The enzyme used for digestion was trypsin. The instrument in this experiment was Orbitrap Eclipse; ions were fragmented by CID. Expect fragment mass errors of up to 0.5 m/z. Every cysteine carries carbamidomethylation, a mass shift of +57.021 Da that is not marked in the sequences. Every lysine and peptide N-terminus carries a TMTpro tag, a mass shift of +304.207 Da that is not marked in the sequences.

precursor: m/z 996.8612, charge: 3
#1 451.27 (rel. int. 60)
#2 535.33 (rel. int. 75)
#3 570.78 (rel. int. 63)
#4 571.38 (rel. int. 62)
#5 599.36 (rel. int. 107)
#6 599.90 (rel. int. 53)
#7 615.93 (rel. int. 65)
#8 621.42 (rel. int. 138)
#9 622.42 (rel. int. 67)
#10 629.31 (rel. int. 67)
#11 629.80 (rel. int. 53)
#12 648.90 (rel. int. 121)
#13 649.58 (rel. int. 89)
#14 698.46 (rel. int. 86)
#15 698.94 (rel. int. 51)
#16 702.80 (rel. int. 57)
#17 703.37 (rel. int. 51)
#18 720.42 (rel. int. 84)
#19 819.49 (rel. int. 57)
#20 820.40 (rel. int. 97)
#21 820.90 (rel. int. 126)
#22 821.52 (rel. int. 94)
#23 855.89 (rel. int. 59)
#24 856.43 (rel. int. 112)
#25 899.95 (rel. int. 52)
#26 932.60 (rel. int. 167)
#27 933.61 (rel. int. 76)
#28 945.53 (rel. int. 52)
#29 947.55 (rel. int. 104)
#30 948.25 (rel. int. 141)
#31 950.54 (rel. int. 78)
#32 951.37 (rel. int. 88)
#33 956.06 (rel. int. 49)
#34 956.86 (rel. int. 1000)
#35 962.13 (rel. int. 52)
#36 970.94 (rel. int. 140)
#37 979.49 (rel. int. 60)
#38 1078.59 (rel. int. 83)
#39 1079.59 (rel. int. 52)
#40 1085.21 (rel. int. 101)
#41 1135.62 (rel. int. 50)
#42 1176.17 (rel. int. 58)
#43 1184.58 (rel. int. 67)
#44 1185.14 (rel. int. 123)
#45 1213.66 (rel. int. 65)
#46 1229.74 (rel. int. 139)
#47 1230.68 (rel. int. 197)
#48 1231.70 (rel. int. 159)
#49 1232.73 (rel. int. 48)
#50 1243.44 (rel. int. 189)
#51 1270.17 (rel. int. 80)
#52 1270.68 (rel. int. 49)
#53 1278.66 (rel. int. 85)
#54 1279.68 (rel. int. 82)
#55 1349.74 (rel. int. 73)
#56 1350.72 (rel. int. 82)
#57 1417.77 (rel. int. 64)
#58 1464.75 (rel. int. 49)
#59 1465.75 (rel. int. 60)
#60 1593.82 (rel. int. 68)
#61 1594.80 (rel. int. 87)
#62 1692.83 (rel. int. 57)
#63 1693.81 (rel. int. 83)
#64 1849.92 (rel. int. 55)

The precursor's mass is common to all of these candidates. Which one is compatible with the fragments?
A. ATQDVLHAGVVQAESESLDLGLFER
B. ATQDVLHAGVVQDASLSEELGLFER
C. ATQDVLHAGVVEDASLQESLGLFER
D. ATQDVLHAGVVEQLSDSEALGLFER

C. Matched b and y ion counts: 19 for A, 20 for B, 25 for C and 16 for D.

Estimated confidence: confident
Identified fragments: y3 451.27, b7++ 535.33, b8++ 570.78, b9++ 599.36, y5 621.42, y5 M+1 622.42, b10++ 648.90, b11++ 698.46, b4-NH3 703.37, b4 720.42, b5 819.49, b13++ 820.90, y7 821.52, b14++ 856.43, b6 932.60, y8 950.54, b16++ 956.06, y9 1078.59, y9 M+1 1079.59, b20++ 1184.58, b22++ 1270.17, y11 1278.66, y11 M+1 1279.68, y12 1349.74, y13 1464.75, y14 1593.82, y15 1692.83